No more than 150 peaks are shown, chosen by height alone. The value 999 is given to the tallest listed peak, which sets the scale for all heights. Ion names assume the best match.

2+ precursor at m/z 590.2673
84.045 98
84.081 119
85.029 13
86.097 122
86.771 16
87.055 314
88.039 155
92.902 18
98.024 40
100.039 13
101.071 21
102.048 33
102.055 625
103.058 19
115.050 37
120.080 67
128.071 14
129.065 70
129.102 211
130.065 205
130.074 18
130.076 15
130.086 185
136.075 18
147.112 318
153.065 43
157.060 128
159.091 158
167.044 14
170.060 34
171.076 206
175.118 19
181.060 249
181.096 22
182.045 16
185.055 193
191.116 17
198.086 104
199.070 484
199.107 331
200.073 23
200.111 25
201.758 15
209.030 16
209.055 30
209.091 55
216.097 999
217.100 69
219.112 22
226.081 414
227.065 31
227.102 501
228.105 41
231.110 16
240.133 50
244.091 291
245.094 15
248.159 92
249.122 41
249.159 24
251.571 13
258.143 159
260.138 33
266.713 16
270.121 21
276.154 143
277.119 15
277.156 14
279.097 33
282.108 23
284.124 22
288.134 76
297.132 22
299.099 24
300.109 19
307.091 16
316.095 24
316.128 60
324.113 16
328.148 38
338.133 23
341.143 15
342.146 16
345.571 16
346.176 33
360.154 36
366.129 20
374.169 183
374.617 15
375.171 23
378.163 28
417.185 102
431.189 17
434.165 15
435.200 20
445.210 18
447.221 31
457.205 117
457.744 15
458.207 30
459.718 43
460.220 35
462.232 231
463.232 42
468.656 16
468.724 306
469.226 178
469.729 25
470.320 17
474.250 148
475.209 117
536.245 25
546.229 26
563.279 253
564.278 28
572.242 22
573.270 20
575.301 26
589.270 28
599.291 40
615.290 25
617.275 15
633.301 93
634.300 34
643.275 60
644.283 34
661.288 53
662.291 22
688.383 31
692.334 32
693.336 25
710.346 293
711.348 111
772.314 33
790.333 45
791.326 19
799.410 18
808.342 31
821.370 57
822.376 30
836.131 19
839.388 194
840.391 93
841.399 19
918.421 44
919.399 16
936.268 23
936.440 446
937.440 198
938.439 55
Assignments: {"147.11": "y1", "276.15": "y2", "462.23": "y3", "563.28": "y4", "710.35": "y5", "839.39": "y6", "936.44": "y7", "468.72": "y7++", "244.09": "b2", "341.14": "b3", "129.10": "y1-H2O", "130.09": "y1-NH3", "258.14": "y2-H2O", "445.21": "y3-NH3", "692.33": "y5-H2O", "459.72": "y7-H2O++", "226.08": "b2-H2O", "227.07": "b2-NH3", "87.06": "a1", "216.10": "a2", "199.11": "int EP-CO", "209.09": "int EP-H2O", "227.10": "int EP", "231.11": "int FT-H2O", "249.12": "int FT", "260.14": "int TW-CO", "270.12": "int TW-H2O", "277.12": "int EF", "288.13": "int TW", "316.13": "int WE", "360.15": "int EFT-H2O", "374.17": "int PEF", "378.16": "int EFT", "435.20": "int FTW", "790.33": "int PEFTWE", "84.05": "immonium E-H2O", "84.08": "immonium K-NH3", "102.06": "immonium E", "120.08": "immonium F", "159.09": "immonium W", "103.06": "immonium E isotope", "200.11": "int EP-CO isotope", "217.10": "a2 isotope", "228.11": "int EP isotope", "245.09": "b2 isotope", "277.16": "y2 isotope", "375.17": "int PEF isotope", "460.22": "y7-H2O++ isotope", "463.23": "y3 isotope", "469.23": "y7++ isotope", "469.73": "y7++ 2nd isotope", "564.28": "y4 isotope", "693.34": "y5-H2O isotope", "711.35": "y5 isotope", "840.39": "y6 isotope", "841.40": "y6 2nd isotope", "937.44": "y7 isotope", "938.44": "y7 2nd isotope"}
Best candidate: NEPEFTWEK (99%)
Error: -3.7 ppm; Share of listed intensity explained: 65%; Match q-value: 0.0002; Neutral mass: 1178.520 Da; Order taken from the database: N1-E2

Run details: The sample is from Nitrospira moscoviensis. Sample conditions: run type: fraction series; strain: M-1; genome: NZ_CP011801.1; material: cells; medium: NOB mineral salts medium with nitrite; setting: membrane bioreactor, steady state; extract: soluble protein fraction, high pH reversed-phase fractionated; fraction: high pH fraction 2. Proteins were subjected to digestion with trypsin. Source instrument: Q Exactive.